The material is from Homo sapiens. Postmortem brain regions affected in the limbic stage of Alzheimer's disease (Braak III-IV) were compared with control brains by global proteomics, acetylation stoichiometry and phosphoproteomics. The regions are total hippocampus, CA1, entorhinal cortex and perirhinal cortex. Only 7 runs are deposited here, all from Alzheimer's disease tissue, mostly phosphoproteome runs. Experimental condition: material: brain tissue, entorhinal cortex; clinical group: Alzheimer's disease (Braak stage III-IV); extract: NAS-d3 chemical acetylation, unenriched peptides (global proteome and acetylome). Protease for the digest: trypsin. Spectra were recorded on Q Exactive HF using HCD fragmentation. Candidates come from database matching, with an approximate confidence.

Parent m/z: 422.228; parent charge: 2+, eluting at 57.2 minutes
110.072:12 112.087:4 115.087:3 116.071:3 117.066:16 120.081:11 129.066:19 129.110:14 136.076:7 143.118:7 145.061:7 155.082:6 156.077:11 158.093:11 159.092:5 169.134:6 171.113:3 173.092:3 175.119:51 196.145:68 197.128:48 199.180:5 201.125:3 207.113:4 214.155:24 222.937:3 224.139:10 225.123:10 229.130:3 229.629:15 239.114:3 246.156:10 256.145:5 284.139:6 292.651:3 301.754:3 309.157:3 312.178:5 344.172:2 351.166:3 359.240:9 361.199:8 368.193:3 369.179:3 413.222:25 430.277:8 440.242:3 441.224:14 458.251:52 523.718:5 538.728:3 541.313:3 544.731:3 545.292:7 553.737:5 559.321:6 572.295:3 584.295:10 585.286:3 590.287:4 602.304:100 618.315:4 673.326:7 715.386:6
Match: QLGSPWR
How sure: moderate, 70%
Other contenders: QIGSPWR, very low, 30%
I/L variants: identical fragment masses.
Peaks accounted for (best match): y1 (175.119); y2 (361.199); y3 (458.251); y5 (602.304); y6 (715.386); y1-NH3 (158.093); y2-NH3 (344.172); y3-H2O (440.242); y3-NH3 (441.224); y5-H2O (584.295); y5-NH3 (585.286); y5-H2O^2+ (292.651); b2-H2O (224.139); b2-NH3 (225.123); b4-H2O (368.193); b4-NH3 (369.179); a2 (214.155); parent-H2O^2+ (413.222); internal GS-CO (117.066); internal LG-CO (143.118); internal GS (145.061); internal LG (171.113); internal PW-CO (256.145); internal PW (284.139); imm. R-NH3 (112.087); imm. W (159.092)